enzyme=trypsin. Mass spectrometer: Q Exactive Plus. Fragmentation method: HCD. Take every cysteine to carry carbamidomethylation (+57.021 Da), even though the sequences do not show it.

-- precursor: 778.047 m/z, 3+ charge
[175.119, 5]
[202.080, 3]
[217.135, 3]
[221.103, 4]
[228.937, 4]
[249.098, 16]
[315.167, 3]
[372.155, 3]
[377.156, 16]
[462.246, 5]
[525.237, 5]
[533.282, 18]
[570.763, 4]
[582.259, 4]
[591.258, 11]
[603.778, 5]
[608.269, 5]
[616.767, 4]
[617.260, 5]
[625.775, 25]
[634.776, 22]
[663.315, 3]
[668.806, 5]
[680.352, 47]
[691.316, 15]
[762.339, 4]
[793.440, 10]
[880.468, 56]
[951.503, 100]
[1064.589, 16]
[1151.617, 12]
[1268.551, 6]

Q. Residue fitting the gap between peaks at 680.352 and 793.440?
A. With a residue mass of 113.084, leucine or isoleucine (L/I) matches the gap of 113.088.

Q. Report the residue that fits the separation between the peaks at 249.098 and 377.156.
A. Observed difference: 128.058. Matching residue: glutamine (Q). Residue mass: 128.059.

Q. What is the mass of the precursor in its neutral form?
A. Neutral mass: 2331.119 Da; formula: (m/z − 1.00728) × 3.

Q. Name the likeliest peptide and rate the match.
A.
- (-17.03)-QHQKGESTSTNSIASIFAWTR: 0.99

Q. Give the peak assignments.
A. y(8)+ = 951.503 | y(7)+ = 880.468 | y(5)+ = 680.352 | b(12)-H2O++ = 625.775 | b(12)++ = 634.776 | y(4)+ = 533.282 | b(3)+ = 377.156 | y(9)+ = 1064.589 | b(2)+ = 249.098 | b(6)+ = 691.316 | y(10)+ = 1151.617 | b(11)++ = 591.258 | y(6)+ = 793.440 | b(12)+ = 1268.551 | y(3)+ = 462.246 | y(1)+ = 175.119 | b(10)-H2O++ = 525.237 | b(11)-H2O++ = 582.259 | a(2)+ = 221.103 | int. KGE = 315.167 | int. NS = 202.080

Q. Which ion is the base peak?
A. For m/z 951.503, the assignment is y(8)+: the last 8 residues (ASIFAWTR), charge 1+.

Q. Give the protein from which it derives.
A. Isocitrate dehydrogenase [NADP] (CCNA_02607, A0A0H3C9I5), residues 316 to 336.

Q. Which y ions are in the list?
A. y1, y3, y4, y5, y6, y7, y8, y9 and y10.